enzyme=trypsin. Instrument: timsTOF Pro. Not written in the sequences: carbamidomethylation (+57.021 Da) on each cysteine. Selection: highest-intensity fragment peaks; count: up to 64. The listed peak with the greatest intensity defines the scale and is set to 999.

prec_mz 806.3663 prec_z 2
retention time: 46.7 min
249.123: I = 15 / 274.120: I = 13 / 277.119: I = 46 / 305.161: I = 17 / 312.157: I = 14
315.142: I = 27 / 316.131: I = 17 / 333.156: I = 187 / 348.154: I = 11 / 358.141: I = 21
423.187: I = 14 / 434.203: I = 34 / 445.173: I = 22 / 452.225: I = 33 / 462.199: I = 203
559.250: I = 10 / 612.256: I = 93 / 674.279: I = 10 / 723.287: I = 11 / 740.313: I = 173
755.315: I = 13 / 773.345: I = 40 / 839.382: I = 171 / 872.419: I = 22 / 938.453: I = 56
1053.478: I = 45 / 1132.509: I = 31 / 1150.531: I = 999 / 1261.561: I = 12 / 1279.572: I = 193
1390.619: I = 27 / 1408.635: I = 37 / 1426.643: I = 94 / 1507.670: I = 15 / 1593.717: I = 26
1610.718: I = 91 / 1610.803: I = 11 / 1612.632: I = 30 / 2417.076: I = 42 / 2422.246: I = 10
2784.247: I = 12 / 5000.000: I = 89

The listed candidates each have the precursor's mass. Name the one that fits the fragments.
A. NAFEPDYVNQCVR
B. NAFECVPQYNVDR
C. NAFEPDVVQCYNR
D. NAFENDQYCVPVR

C = NAFEPDVVQCYNR.

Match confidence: very strong
Identified fragments: 1150.531 [y9], 462.199 [b4], 1279.572 [y10], 333.156 [b3], 740.313 [y5], 839.382 [y6], 1426.643 [y11], 612.256 [y4], 938.453 [y7], 277.119 [int FE], 1053.478 [y8], 773.345 [b7], 1408.635 [y11-H2O], 434.203 [a4], 452.225 [y3], 315.142 [b3-H2O], 445.173 [b4-NH3], 872.419 [b8], 305.161 [a3], 316.131 [b3-NH3], 249.123 [int FE-CO], 312.157 [int PDV], 1261.561 [y10-H2O], 348.154 [int AFE], 723.287 [y5-NH3], 674.279 [b6], 559.250 [b5]